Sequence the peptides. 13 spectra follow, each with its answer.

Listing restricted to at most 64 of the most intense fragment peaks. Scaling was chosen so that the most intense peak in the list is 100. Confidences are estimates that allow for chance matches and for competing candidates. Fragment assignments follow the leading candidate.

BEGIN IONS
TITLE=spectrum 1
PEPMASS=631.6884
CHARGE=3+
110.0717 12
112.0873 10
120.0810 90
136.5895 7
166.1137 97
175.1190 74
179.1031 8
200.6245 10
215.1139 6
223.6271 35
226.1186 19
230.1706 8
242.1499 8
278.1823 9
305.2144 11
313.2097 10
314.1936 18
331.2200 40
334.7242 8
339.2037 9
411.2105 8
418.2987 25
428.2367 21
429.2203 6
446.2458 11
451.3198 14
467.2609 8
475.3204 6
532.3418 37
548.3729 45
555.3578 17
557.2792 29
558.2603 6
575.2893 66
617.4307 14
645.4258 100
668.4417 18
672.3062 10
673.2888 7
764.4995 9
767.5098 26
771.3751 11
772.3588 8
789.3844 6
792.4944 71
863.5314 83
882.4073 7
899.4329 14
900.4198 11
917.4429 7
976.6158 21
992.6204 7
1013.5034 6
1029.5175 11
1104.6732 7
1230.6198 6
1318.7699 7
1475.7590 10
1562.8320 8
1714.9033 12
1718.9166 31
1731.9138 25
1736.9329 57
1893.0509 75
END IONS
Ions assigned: 175.1190 (y1), 331.2200 (y2), 166.1137 (y2^2), 446.2458 (y3), 223.6271 (y3^2), 575.2893 (y4), 789.3844 (y6), 917.4429 (y7), 1475.7590 (y13), 418.2987 (b1), 475.3204 (b2), 532.3418 (b3), 645.4258 (b4), 792.4944 (b5), 863.5314 (b6), 976.6158 (b7), 1104.6732 (b8), 1318.7699 (b10), 1562.8320 (b12), 313.2097 (y2-H2O), 314.1936 (y2-NH3), 428.2367 (y3-H2O), 429.2203 (y3-NH3), 215.1139 (y3-NH3^2), 557.2792 (y4-H2O), 558.2603 (y4-NH3), 672.3062 (y5-H2O), 673.2888 (y5-NH3), 771.3751 (y6-H2O), 772.3588 (y6-NH3), 899.4329 (y7-H2O), 900.4198 (y7-NH3), 1013.5034 (y8-NH3), 1230.6198 (y10-H2O), 617.4307 (a4), 764.4995 (a5), 1893.0509 (precursor), 242.1499 (int IQ), 112.0873 (imm R-NH3), 120.0810 (imm F), 305.2144 (cleaved tag)
Ranked matches:
#1 [TMTpro]-LGGLFAIQVDEDRR | 0.99
Theoretical neutral mass: 1892.0441 Da
Error: -0.4 ppm
Bond coverage: 12 of 13
Measured neutral mass: 1892.043 Da

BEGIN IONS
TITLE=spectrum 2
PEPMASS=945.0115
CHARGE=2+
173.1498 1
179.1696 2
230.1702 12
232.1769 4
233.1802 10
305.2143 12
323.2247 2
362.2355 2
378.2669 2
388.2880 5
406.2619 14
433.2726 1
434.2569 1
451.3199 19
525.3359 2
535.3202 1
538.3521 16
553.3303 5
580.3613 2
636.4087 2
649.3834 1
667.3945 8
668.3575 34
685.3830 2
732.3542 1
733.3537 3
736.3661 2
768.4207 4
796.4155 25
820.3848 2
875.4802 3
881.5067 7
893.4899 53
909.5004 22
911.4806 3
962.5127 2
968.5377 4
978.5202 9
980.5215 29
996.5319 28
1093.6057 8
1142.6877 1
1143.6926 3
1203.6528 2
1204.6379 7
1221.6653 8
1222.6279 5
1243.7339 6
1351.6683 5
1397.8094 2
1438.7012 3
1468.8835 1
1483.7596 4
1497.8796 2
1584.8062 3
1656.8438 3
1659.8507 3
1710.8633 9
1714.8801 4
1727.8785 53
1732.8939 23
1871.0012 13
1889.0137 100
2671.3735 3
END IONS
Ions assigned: 451.3199 (y1), 538.3521 (y2), 667.3945 (y3), 893.4899 (y5), 980.5215 (y6), 1221.6653 (y8), 1483.7596 (y10), 406.2619 (b1), 553.3303 (b2), 668.3575 (b3), 796.4155 (b4), 909.5004 (b5), 996.5319 (b6), 1222.6279 (b8), 1351.6683 (b9), 1438.7012 (b10), 649.3834 (y3-H2O), 875.4802 (y5-H2O), 962.5127 (y6-H2O), 1203.6528 (y8-H2O), 535.3202 (b2-H2O), 978.5202 (b6-H2O), 378.2669 (a1), 525.3359 (a2), 768.4207 (a4), 881.5067 (a5), 968.5377 (a6), 1889.0137 (precursor), 305.2143 (cleaved tag)
Ranked matches:
#1 [TMTpro]-TFDQLSPEESK[TMTpro] | 0.99
Theoretical neutral mass: 1888.0075 Da
Error: +0.5 ppm
Bond coverage: 9 of 10
Measured neutral mass: 1888.008 Da

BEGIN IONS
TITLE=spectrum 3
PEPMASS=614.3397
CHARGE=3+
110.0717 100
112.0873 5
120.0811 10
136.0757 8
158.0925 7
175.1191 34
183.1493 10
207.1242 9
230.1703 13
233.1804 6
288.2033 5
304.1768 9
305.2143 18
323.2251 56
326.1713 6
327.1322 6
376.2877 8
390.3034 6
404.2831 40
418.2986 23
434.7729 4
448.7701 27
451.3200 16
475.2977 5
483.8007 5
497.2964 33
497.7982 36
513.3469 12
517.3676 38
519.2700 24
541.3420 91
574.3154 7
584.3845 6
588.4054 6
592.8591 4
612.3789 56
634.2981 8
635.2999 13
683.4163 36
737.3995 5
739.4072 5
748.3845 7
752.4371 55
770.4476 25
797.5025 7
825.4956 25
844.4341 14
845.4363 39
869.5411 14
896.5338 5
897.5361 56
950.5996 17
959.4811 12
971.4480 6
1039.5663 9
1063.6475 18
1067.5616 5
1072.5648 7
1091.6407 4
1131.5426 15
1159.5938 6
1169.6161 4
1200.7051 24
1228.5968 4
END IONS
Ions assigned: 175.1191 (y1), 519.2700 (y4), 634.2981 (y5), 844.4341 (y7), 404.2831 (b1), 541.3420 (b2), 612.3789 (b3), 683.4163 (b4), 770.4476 (b5), 158.0925 (y1-NH3), 752.4371 (b5-H2O), 376.2877 (a1), 513.3469 (a2), 584.3845 (a3), 326.1713 (int PID), 110.0717 (imm H), 112.0873 (imm R-NH3), 305.2143 (cleaved tag)
Ranked matches:
#1 [TMTpro]-VHAASLNPIDVNMR | 0.99
Theoretical neutral mass: 1839.9950 Da
Error: +1.2 ppm
Bond coverage: 9 of 13
Measured neutral mass: 1839.997 Da

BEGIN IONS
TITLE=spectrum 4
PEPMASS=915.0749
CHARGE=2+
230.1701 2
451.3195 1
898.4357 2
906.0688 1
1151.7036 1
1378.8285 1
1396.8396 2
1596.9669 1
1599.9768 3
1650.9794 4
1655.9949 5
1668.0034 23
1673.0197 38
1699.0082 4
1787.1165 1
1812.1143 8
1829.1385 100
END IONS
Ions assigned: 451.3195 (y1), 1151.7036 (b4), 1378.8285 (b6), 906.0688 (precursor-H2O^2), 1829.1385 (precursor)
Ranked matches:
#1 [TMTpro]-K[TMTpro]REENLK[TMTpro] | 0.90
Theoretical neutral mass: 1828.1352 Da
Error: +0.0 ppm
Bond coverage: 2 of 6
Measured neutral mass: 1828.135 Da

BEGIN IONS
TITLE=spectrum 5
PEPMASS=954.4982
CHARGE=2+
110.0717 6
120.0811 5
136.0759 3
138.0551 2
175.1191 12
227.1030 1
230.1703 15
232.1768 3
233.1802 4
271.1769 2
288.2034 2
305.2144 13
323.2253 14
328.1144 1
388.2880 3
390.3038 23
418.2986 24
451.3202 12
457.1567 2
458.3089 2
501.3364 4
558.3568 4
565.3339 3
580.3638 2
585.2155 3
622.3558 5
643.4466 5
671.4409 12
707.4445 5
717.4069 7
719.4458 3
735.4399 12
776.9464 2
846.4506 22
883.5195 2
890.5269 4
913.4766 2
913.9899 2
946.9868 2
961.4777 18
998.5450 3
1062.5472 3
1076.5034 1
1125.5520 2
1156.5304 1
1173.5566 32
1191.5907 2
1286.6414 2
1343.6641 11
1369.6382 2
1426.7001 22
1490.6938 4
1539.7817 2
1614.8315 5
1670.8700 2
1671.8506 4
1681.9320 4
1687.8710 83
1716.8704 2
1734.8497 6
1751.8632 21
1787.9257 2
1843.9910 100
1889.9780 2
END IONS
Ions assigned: 175.1191 (y1), 288.2034 (y2), 458.3089 (y4), 717.4069 (y6), 846.4506 (y7), 961.4777 (y8), 1076.5034 (y9), 1173.5566 (y10), 1286.6414 (y11), 1343.6641 (y12), 1490.6938 (y13), 418.2986 (b1), 565.3339 (b2), 622.3558 (b3), 735.4399 (b4), 1062.5472 (b7), 1191.5907 (b8), 271.1769 (y2-NH3), 1156.5304 (y10-NH3), 1426.7001 (y13-CH4SO), 501.3364 (b2-CH4SO), 558.3568 (b3-CH4SO), 671.4409 (b4-CH4SO), 883.5195 (b6-CH4SO), 998.5450 (b7-CH4SO), 390.3038 (a1), 707.4445 (a4), 328.1144 (int PDD), 457.1567 (int PDDE), 585.2155 (int PDDEQ), 305.2144 (cleaved tag)
Ranked matches:
#1 [TMTpro]-IM[Oxidation]GIPDDEQMGLLR | 0.99
Theoretical neutral mass: 1906.9817 Da
Error: +0.1 ppm
Bond coverage: 11 of 13
Measured neutral mass: 1906.982 Da

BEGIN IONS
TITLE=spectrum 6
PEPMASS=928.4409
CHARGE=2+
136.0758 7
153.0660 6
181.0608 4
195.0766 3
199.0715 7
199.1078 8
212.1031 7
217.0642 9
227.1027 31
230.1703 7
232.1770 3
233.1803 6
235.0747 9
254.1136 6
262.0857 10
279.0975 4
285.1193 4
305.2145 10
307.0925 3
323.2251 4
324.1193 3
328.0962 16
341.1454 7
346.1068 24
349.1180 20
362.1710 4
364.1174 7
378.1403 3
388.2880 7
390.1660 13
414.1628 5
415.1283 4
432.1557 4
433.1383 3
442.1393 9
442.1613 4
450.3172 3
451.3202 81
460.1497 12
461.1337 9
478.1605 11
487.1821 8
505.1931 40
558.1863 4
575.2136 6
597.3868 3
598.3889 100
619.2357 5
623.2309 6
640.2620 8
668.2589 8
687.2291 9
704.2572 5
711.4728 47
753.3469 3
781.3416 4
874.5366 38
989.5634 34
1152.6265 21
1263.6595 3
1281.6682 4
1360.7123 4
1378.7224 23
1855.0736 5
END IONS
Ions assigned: 451.3202 (y1), 598.3889 (y2), 711.4728 (y3), 874.5366 (y4), 989.5634 (y5), 1152.6265 (y6), 1281.6682 (y7), 1378.7224 (y8), 364.1174 (b3), 478.1605 (b4), 575.2136 (b5), 704.2572 (b6), 1263.6595 (y7-H2O), 1360.7123 (y8-H2O), 199.0715 (b2-H2O), 346.1068 (b3-H2O), 414.1628 (b4-CH4SO), 460.1497 (b4-H2O), 461.1337 (b4-NH3), 558.1863 (b5-NH3), 640.2620 (b6-CH4SO), 687.2291 (b6-NH3), 199.1078 (int PE-CO), 212.1031 (int NP), 217.0642 (int SM[Oxidation]-H2O), 227.1027 (int PE), 235.0747 (int SM[Oxidation]), 262.0857 (int M[Oxidation]N), 279.0975 (int YD), 341.1454 (int NPE), 349.1180 (int SM[Oxidation]N), 390.1660 (int PEY), 442.1613 (int YDY), 505.1931 (int PEYD), 668.2589 (int PEYDY), 781.3416 (int PEYDYL), 136.0758 (imm Y), 305.2145 (cleaved tag)
Ranked matches:
#1 [Acetyl]-SSM[Oxidation]NPEYDYLFK[TMTpro] | 0.99
Theoretical neutral mass: 1854.8671 Da
Error: +0.1 ppm
Bond coverage: 9 of 11
Measured neutral mass: 1854.867 Da

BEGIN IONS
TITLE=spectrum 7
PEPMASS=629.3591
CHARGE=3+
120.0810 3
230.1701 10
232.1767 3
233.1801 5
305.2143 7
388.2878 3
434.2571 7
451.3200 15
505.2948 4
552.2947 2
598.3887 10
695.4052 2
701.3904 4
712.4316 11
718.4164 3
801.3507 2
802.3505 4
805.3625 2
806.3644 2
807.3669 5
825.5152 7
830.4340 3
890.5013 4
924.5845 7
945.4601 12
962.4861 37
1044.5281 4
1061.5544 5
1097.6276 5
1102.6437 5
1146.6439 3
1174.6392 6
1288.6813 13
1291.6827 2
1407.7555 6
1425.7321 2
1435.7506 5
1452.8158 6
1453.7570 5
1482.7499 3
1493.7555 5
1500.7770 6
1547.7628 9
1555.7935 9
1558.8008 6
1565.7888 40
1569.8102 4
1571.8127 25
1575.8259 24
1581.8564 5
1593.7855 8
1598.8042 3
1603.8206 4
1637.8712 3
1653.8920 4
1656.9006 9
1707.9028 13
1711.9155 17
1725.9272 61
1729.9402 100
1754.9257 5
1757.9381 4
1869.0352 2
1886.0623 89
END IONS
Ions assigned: 451.3200 (y1), 598.3887 (y2), 712.4316 (y3), 825.5152 (y4), 924.5845 (y5), 1452.8158 (y10), 434.2571 (b1), 505.2948 (b2), 718.4164 (b4), 962.4861 (b6), 1061.5544 (b7), 1174.6392 (b8), 1288.6813 (b9), 1435.7506 (b10), 695.4052 (y3-NH3), 701.3904 (b4-NH3), 830.4340 (b5-NH3), 945.4601 (b6-NH3), 1044.5281 (b7-NH3), 1146.6439 (a8), 1407.7555 (a10), 1886.0623 (precursor), 120.0810 (imm F), 305.2143 (cleaved tag)
Ranked matches:
#1 [TMTpro]-EAGREDVLNFK[TMTpro] | 0.99
Theoretical neutral mass: 1885.0555 Da
Error: +0.0 ppm
Bond coverage: 8 of 10
Measured neutral mass: 1885.055 Da

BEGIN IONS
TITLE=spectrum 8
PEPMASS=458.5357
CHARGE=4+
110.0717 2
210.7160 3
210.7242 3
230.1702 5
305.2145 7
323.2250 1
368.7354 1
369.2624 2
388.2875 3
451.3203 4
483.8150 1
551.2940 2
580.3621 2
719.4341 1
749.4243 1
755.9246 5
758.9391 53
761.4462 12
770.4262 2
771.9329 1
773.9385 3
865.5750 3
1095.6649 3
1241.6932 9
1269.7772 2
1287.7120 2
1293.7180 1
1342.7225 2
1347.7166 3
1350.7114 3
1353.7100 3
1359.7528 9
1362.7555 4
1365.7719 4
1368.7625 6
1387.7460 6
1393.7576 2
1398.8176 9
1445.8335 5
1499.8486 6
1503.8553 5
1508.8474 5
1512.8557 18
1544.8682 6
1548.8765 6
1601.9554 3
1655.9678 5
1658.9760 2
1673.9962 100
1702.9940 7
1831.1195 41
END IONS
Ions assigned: 451.3203 (y1), 580.3621 (y2), 368.7354 (y3^2), 369.2624 (b1^2), 865.5750 (b2), 483.8150 (b3^2), 1095.6649 (b4), 719.4341 (y3-NH3), 1831.1195 (precursor), 305.2145 (cleaved tag)
Ranked matches:
#1 [TMTpro]-K[TMTpro]QTEREK[TMTpro] | 0.90
Theoretical neutral mass: 1830.1145 Da
Error: -0.4 ppm
Bond coverage: 6 of 6
Measured neutral mass: 1830.114 Da

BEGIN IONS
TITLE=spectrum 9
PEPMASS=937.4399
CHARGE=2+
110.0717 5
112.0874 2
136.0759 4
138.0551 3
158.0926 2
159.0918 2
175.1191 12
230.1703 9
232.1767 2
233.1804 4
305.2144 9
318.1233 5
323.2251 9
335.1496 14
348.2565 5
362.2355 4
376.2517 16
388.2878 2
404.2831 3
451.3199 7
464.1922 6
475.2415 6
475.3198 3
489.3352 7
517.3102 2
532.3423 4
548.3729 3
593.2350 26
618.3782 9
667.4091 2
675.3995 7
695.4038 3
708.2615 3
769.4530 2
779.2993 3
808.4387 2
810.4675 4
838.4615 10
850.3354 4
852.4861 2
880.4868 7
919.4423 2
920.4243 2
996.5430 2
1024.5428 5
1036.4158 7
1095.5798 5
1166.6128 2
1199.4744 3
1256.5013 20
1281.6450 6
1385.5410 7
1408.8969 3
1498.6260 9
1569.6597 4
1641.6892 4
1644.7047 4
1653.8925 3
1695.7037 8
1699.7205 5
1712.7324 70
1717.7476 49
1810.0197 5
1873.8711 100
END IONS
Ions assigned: 175.1191 (y1), 335.1496 (y2), 464.1922 (y3), 593.2350 (y4), 708.2615 (y5), 779.2993 (y6), 850.3354 (y7), 1036.4158 (y8), 1199.4744 (y9), 1256.5013 (y10), 1385.5410 (y11), 1498.6260 (y12), 376.2517 (b1), 489.3352 (b2), 618.3782 (b3), 675.3995 (b4), 838.4615 (b5), 1024.5428 (b6), 1095.5798 (b7), 1166.6128 (b8), 1281.6450 (b9), 158.0926 (y1-NH3), 318.1233 (y2-NH3), 348.2565 (a1), 810.4675 (a5), 996.5430 (a6), 1873.8711 (precursor), 112.0874 (imm R-NH3), 136.0759 (imm Y), 159.0918 (imm W), 305.2144 (cleaved tag)
Ranked matches:
#1 [TMTpro]-ALEGYWAADEEC[Carbamidomethyl]R | 0.99
Theoretical neutral mass: 1872.8637 Da
Error: +0.8 ppm
Bond coverage: 12 of 12
Measured neutral mass: 1872.865 Da

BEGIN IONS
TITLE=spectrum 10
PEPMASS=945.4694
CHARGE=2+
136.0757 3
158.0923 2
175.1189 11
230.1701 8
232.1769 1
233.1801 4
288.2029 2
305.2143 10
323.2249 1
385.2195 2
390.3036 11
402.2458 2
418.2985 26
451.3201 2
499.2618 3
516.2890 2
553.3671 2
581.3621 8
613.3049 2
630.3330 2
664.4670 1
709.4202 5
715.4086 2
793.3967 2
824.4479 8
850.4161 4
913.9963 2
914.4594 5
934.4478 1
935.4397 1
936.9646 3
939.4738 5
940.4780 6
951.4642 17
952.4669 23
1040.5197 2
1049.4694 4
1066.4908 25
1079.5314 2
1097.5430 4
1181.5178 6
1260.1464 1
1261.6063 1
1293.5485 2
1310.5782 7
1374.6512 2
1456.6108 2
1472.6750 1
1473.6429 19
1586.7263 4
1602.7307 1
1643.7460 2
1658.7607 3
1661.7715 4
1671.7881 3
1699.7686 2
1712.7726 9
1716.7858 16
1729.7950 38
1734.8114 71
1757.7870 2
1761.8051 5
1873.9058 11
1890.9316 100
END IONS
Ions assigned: 175.1189 (y1), 288.2029 (y2), 402.2458 (y3), 516.2890 (y4), 630.3330 (y5), 793.3967 (y6), 850.4161 (y7), 951.4642 (y8), 1066.4908 (y9), 1181.5178 (y10), 418.2985 (b1), 581.3621 (b2), 709.4202 (b3), 824.4479 (b4), 939.4738 (b5), 1040.5197 (b6), 1097.5430 (b7), 1374.6512 (b9), 1602.7307 (b11), 158.0923 (y1-NH3), 385.2195 (y3-NH3), 499.2618 (y4-NH3), 613.3049 (y5-NH3), 1049.4694 (y9-NH3), 1079.5314 (b7-H2O), 390.3036 (a1), 553.3671 (a2), 936.9646 (precursor-NH3^2), 136.0757 (imm Y), 305.2143 (cleaved tag), 940.4780 (b5 M+1)
Ranked matches:
#1 [TMTpro]-LYQDDTGYNNNLR | 0.99
Theoretical neutral mass: 1888.9240 Da
Error: +0.1 ppm
Bond coverage: 12 of 12
Measured neutral mass: 1888.924 Da

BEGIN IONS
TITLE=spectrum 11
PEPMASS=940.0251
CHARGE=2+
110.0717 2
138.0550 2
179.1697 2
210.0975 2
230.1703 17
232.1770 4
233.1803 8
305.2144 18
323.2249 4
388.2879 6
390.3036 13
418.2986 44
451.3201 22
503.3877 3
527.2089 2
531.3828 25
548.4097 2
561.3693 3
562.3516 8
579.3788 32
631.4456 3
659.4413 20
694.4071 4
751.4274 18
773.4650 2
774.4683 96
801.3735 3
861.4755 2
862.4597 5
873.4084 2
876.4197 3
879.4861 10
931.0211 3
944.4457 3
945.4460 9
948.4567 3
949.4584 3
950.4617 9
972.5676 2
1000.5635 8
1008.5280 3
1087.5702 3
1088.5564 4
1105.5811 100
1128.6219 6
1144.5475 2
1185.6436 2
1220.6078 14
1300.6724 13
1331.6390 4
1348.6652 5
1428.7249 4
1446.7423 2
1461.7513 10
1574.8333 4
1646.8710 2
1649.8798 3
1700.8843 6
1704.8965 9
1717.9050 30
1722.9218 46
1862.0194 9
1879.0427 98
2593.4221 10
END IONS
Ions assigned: 451.3201 (y1), 579.3788 (y2), 694.4071 (y3), 751.4274 (y4), 879.4861 (y5), 1008.5280 (y6), 1105.5811 (y7), 1220.6078 (y8), 1348.6652 (y9), 1461.7513 (y10), 418.2986 (b1), 531.3828 (b2), 659.4413 (b3), 774.4683 (b4), 1000.5635 (b6), 1128.6219 (b7), 1185.6436 (b8), 1300.6724 (b9), 1428.7249 (b10), 561.3693 (y2-H2O), 562.3516 (y2-NH3), 861.4755 (y5-H2O), 862.4597 (y5-NH3), 1087.5702 (y7-H2O), 1088.5564 (y7-NH3), 1331.6390 (y9-NH3), 390.3036 (a1), 503.3877 (a2), 631.4456 (a3), 972.5676 (a6), 931.0211 (precursor-H2O^2), 1879.0427 (precursor), 527.2089 (int PEQGD), 305.2144 (cleaved tag)
Ranked matches:
#1 [TMTpro]-LLQDPEQGDQK[TMTpro] | 0.99
Theoretical neutral mass: 1878.0344 Da
Error: +0.7 ppm
Bond coverage: 10 of 10
Measured neutral mass: 1878.036 Da

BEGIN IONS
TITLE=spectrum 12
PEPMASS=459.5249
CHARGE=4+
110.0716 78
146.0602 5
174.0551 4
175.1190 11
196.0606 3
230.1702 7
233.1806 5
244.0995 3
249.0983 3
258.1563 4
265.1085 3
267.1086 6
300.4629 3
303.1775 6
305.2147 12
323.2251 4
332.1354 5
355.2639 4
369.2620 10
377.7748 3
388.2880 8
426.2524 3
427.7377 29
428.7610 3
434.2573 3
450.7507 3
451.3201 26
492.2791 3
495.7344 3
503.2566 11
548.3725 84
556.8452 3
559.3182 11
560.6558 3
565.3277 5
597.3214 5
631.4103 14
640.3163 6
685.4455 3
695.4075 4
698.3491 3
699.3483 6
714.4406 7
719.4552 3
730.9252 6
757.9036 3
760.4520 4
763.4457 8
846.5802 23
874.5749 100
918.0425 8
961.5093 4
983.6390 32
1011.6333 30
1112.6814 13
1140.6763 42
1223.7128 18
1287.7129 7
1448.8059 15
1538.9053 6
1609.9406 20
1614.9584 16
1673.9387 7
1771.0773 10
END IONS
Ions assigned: 451.3201 (y1), 548.3725 (y2), 695.4075 (y3), 961.5093 (y5), 369.2620 (b1^2), 874.5749 (b2), 1011.6333 (b3), 1140.6763 (b4), 1287.7129 (b5), 631.4103 (y3-CH4SO), 760.4520 (y4-CH4SO), 1223.7128 (b5-CH4SO), 846.5802 (a2), 983.6390 (a3), 1112.6814 (a4), 918.0425 (precursor^2), 249.0983 (int HE-H2O), 267.1086 (int HE), 110.0716 (imm H), 305.2147 (cleaved tag)
Ranked matches:
#1 [TMTpro]-K[TMTpro]HHEM[Oxidation]PK[TMTpro] | 0.99
Theoretical neutral mass: 1834.0705 Da
Error: -0.0 ppm
Bond coverage: 6 of 6
Measured neutral mass: 1834.070 Da

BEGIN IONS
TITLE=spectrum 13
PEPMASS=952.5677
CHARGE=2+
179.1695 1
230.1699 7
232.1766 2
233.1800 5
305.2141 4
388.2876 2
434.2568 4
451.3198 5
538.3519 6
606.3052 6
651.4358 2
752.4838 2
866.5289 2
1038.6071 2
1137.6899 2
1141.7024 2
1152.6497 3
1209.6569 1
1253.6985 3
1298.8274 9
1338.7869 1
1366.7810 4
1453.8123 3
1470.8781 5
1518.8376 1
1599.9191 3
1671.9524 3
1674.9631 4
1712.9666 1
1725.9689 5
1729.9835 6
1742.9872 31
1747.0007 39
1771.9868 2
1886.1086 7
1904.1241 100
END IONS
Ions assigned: 451.3198 (y1), 538.3519 (y2), 651.4358 (y3), 752.4838 (y4), 866.5289 (y5), 1298.8274 (y6), 1470.8781 (y8), 434.2568 (b1), 606.3052 (b3), 1038.6071 (b4), 1152.6497 (b5), 1253.6985 (b6), 1366.7810 (b7), 1453.8123 (b8), 1338.7869 (a7), 1904.1241 (precursor), 305.2141 (cleaved tag)
Ranked matches:
#1 [TMTpro]-EGDK[TMTpro]NTLSK[TMTpro] | 0.99
Theoretical neutral mass: 1903.1196 Da
Error: +0.6 ppm
Bond coverage: 7 of 8
Measured neutral mass: 1903.121 Da

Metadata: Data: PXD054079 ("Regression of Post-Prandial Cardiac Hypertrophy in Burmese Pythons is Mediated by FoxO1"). Organism of origin: Python bivittatus. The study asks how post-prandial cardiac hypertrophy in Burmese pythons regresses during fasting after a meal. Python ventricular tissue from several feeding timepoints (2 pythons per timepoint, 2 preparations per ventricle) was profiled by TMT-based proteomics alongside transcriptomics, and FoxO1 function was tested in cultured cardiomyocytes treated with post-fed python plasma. Digested with trypsin. These spectra were measured on Q Exactive HF-X. Note that fragments of known charge are reported as if singly charged.